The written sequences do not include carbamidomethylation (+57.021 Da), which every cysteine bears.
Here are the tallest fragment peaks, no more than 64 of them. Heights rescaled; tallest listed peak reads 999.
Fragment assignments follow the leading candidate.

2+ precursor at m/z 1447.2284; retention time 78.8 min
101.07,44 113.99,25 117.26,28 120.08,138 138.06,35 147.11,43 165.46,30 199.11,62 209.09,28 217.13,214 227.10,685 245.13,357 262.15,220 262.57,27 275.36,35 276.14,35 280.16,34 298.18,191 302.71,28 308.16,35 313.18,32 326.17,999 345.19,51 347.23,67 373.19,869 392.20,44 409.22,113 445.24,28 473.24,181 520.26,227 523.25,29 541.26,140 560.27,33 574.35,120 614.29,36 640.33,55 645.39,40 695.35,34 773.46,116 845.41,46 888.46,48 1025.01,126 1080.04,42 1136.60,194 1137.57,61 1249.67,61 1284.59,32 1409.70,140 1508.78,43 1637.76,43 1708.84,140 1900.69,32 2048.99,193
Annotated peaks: b_3 = 326.17; int PFQ = 373.19; b_2 = 227.10; int FP = 245.13; int FP-CO = 217.13; y_10 = 1136.60; y_19 = 2048.99; a_3 = 298.18; b_4 = 473.24; int PGSVAE = 541.26; y_12 = 1409.70; y_15 = 1708.84; imm F = 120.08; y_19 2+ = 1025.01; y_5 = 574.35; y_7 = 773.46; y_3 = 347.23; a_2 = 199.11; y_11 = 1249.67; y_8 = 888.46; b_7 = 845.41; imm Q = 101.07; int FPF = 392.20; y_13 = 1508.78; y_1 = 147.11; y_20-H2O 2+ = 1080.04; y_6 = 645.39; int PFQPGS = 614.29; int FQ = 276.14; b_3-H2O = 308.16; b_2-H2O = 209.09; a_4 = 445.24
Hits:
1) (+26.02)-EAVFPFQPGSVAEVCITFDQANLTVK 90%
Modifications: an acetaldehyde adduct on the N-terminus; Precursor mass error: +1.9 ppm; Share of listed intensity explained: 82%; Bonds covered: 15 of 25; From protein: Galectin-1 (LGALS1, P09382); Position in protein: 75-100; Organism: Homo sapiens; Neutral mass: 2892.442 Da

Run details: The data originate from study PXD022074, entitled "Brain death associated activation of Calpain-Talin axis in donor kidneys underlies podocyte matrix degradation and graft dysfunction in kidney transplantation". The material is from Homo sapiens. enzyme=trypsin. Note that the instrument was Q Exactive HF.